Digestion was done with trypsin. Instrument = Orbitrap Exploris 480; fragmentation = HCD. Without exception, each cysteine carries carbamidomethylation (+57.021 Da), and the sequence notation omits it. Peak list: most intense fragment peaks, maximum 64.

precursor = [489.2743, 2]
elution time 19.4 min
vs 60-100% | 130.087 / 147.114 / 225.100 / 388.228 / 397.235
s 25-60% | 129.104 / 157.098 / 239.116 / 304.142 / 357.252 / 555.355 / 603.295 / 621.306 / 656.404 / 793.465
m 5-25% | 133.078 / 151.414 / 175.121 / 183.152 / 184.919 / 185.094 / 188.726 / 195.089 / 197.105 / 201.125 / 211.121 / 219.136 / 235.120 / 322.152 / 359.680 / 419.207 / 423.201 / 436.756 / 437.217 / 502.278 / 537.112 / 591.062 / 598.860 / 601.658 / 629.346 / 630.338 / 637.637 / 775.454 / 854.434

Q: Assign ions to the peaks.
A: y1 = 147.114; y3 = 357.252; y5 = 555.355; y6 = 656.404; y7 = 793.465; y7 2+ = 397.235; b2 = 185.094; b3 = 322.152; b4 = 423.201; b6 = 621.306; b7 2+ = 359.680; y1-H2O = 129.104; y1-NH3 = 130.087; y7-H2O = 775.454; y7-H2O 2+ = 388.228; y8-H2O 2+ = 436.756; b3-H2O = 304.142; b6-H2O = 603.295; a2 = 157.098; int(HT-CO) = 211.121; int(PH) = 235.120; int(HT) = 239.116; int(HTPT) = 437.217

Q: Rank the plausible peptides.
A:
* SPHTPTPIK, probability 0.99

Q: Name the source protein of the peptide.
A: Arginine-glutamic acid dipeptide repeats protein (LOC113502148, A0A7E5WF69), residues 983 to 991.

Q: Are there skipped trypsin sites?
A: The peptide contains none.